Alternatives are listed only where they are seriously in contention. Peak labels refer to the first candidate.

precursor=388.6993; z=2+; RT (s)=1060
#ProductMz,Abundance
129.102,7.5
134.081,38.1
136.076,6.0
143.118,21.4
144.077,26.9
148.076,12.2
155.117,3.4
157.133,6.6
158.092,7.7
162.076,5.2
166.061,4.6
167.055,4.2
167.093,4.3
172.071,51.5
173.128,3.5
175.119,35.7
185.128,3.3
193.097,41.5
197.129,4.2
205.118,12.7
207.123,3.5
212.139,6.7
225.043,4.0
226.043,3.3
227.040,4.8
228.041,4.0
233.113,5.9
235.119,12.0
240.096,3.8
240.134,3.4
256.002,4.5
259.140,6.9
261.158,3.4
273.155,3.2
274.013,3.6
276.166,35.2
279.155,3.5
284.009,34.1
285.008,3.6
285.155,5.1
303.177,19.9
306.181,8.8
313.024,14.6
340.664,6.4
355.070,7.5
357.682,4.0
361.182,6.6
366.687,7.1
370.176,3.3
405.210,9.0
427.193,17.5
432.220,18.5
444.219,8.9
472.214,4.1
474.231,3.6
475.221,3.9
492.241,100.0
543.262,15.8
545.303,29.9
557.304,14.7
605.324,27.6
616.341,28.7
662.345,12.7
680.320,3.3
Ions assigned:
  175.119 y1 +R
  276.166 y2 +T
  405.210 y3 +E
  492.241 y4 +S
  605.324 y5 +I
  662.345 y6 +G
  172.071 b2 +[Carbamidomethyl]-GG
  285.155 b3 +I
  158.092 y1-NH3
  259.140 y2-NH3
  474.231 y4-H2O
  144.077 a2
Best match: [Carbamidomethyl]-GGISETR - 90%
Mods: carbamidomethylation on the N-terminus | Formula: C30H53N11O13 | Calculated monoisotopic mass: 775.3824 Da | Error: +2.1 ppm | Share of listed intensity explained: 39% | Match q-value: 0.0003 | Order taken from the database: none

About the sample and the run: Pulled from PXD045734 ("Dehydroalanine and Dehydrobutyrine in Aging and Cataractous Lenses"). Origin (species): Homo sapiens. Experimental condition: material: lens fiber cells; extract: urea-insoluble fraction; lens region: outer nucleus. Protease used: trypsin. The fragmentation method was HCD, and the measurements were made on Q Exactive.